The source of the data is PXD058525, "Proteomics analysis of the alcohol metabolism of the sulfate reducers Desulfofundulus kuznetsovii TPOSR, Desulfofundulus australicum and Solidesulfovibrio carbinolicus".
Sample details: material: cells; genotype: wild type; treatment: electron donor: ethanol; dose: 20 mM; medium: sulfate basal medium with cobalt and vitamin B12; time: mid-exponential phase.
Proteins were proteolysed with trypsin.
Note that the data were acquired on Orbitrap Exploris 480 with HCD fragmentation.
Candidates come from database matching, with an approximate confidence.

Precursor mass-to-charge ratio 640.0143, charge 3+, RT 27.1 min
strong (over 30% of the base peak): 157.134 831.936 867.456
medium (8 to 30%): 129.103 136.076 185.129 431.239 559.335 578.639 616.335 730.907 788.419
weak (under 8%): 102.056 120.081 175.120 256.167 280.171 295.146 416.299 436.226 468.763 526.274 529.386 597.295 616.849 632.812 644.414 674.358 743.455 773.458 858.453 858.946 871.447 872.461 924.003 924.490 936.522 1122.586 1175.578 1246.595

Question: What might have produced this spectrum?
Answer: ALASDIDRGFEAIKGAQR
Confidence: confident, 99%
Other contenders: none close

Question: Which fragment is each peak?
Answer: y1+ (175.120); y4+ (431.239); y5+ (559.335); y5++ (280.171); y7+ (743.455); y11++ (616.849); y12++ (674.358); y13++ (730.907); y14++ (788.419); y15++ (831.936); y16++ (867.456); y16+++ (578.639); y17++ (924.003); y17+++ (616.335); b2+ (185.129); b3+ (256.167); b11+ (1175.578); b17++ (872.461); y16-H2O++ (858.453); y16-NH3++ (858.946); a2+ (157.134); immonium E (102.056); immonium F (120.081)